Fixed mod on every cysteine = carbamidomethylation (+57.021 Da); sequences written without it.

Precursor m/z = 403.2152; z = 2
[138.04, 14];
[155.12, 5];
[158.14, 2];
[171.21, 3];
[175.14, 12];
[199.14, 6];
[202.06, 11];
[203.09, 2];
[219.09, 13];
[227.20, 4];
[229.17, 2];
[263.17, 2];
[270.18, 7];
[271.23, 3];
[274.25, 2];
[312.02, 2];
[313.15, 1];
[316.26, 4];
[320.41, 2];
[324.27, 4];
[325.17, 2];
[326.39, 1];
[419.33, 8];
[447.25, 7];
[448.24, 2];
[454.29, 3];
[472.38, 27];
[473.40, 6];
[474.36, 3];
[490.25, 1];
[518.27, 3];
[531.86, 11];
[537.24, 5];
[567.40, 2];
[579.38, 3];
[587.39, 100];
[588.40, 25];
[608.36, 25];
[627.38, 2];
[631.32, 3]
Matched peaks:
y1 +R 175.14
y4 +IAL 472.38
y5 +D 587.39
b2 +SM 219.09
b4 +DI 447.25
b5 +A 518.27
b6 +L 631.32
y2-H2O 270.18
b2-NH3 202.06
b3-H2O 316.26
a4 419.33
b4 isotope 448.24
y4 isotope 473.40
y5 isotope 588.40
Possible sequences:
  SMDIALR - 40%
  AM(ox)DIALR - 25%
  AM(ox)DIAIR - 25%
Neutral mass: 804.416 Da

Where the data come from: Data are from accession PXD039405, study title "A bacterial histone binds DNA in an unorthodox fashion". Experimental condition: organism: Bdellovibrio bacteriovorus; material: cells; extract: sucrose gradient top fraction (soluble cytosolic proteins); method: LTQ Orbitrap Velos, CID, 120 min stepped gradient. Protease: trypsin. How were the ions fragmented? By CID. Low-resolution MS/MS; allow 0.5 m/z on fragment masses.